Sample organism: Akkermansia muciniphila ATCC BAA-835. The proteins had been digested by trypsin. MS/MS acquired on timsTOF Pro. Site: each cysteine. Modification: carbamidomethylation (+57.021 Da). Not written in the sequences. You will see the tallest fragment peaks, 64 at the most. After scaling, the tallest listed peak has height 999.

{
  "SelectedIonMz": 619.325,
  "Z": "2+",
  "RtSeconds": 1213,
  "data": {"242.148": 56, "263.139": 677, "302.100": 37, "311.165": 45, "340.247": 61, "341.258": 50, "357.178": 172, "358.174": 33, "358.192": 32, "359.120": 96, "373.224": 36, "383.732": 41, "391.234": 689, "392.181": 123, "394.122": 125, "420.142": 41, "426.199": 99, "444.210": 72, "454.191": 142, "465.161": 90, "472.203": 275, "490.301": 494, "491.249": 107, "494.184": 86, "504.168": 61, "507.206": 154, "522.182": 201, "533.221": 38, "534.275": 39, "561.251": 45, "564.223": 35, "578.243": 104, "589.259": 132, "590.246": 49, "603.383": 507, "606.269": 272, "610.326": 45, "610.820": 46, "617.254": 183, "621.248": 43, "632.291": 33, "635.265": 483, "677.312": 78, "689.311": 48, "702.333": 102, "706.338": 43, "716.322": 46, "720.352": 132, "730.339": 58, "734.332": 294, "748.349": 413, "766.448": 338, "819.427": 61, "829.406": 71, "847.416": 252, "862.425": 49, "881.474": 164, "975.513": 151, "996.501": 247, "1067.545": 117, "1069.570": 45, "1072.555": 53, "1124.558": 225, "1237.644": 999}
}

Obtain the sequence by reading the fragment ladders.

Precursor m/z 619.325 at 2+ works out to 1236.635 Da neutral mass.

In the y series, reading runs from the C-terminus and begins at water plus a proton (19.018):
y2 263.139: +244.121 = a mass that would fit F + P, or L/I + M
y3 391.234: +128.095 = K
y4 490.301: +99.067 = V
y5 603.383: +113.082 = L/I
y6 766.448: +163.065 = Y
y7 881.474: +115.026 = D
y8 996.501: +115.027 = D
y9 1067.545: +71.044 = A
y10 1124.558: +57.013 = G
From the end of the y ladder to the whole peptide (MH+): 113.08 = L/I

The b-ion series, read from the N-terminus, with a start of 1.007 (one proton):
b ion 242.148: +241.141 = a mass that would fit L/I + Q
b ion 357.178: +115.030 = D
b ion 472.203: +115.025 = D
b ion 635.265: +163.062 = Y
b ion 748.349: +113.084 = L/I
b ion 847.416: +99.067 = V
b ion 975.513: +128.097 = K
b ion 1072.555: +97.042 = P
From the final b ion to the whole peptide (MH+ minus water): 147.08 = F

The peptide comes out as LGADDYIVKPF, calculated mass 1236.639 Da. These steps cannot tell L from I.

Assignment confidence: 99%
Fragment annotation:
- b3, 242.148
- y2, 263.139
- b4, 357.178
- internal GADD, 359.120
- y3-H2O, 373.224
- y6++, 383.732
- y3, 391.234
- internal DYI, 392.181
- internal DDY, 394.122
- a5, 444.210
- b5-H2O, 454.191
- internal ADDY, 465.161
- b5, 472.203
- y4, 490.301
- internal DYIV, 491.249
- internal DDYI, 507.206
- y9++, 534.275
- y5, 603.383
- prec-H2O++, 610.326
- b6-H2O, 617.254
- b6, 635.265
- a7, 720.352
- b7-H2O, 730.339
- b7, 748.349
- y6, 766.448
- a8, 819.427
- b8-H2O, 829.406
- b8, 847.416
- y7, 881.474
- b9, 975.513
- y8, 996.501
- y9, 1067.545
- b10, 1072.555
- y10, 1124.558
- prec, 1237.644